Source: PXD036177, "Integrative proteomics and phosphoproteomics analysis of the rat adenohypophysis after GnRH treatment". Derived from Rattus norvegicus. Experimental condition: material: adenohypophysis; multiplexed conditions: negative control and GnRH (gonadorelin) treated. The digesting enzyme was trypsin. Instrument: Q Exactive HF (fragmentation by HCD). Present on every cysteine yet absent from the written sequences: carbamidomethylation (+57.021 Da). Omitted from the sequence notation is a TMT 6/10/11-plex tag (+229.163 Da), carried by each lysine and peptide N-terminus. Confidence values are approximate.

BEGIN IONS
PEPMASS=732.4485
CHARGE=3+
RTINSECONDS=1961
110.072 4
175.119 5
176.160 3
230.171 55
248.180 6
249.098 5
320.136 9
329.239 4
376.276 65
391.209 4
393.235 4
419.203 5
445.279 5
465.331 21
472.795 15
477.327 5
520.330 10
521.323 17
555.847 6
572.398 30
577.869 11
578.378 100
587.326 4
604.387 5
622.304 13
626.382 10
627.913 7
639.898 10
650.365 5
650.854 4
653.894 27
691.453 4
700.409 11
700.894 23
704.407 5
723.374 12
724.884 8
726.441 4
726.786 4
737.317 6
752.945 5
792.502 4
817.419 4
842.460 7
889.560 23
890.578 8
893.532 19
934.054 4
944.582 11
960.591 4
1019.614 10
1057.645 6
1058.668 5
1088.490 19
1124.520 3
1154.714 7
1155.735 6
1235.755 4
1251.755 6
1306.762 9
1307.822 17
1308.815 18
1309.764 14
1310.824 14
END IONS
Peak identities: 376.276 (y(1) +K), 477.327 (y(2) +T), 578.378 (y(3) +T), 691.453 (y(4) +I), 792.502 (y(5) +T), 889.560 (y(6) +P), 445.279 (y(6)++), 960.591 (y(7) +A), 1057.645 (y(8) +P), 1154.714 (y(9) +P), 1251.755 (y(10) +P), 626.382 (y(10)++), 934.054 (y(13)++ +EEK), 329.239 (b(1) +V), 587.326 (b(3) +EE), 944.582 (b(4) +K), 472.795 (b(4)++), 521.323 (b(5)++ +P), 1235.755 (b(7) +PP), 1306.762 (b(8) +A), 653.894 (b(8)++), 752.945 (b(10)++ +PT), 520.330 (y(8)-H2O++), 726.441 (precursor-H2O+++), 230.171 (cleaved tag)
Proposed peptide: VEEKPPPAPTITTK (99%)
Error: +2.5 ppm | Cleavages seen: 12 of 13 | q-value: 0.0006 | Source protein: Proline-rich coiled-coil 2C (Prrc2c, A0ABK0LXS5) | Location: 2832-2845 | Measured neutral mass: 2194.324 Da | Order not shown by the fragments: none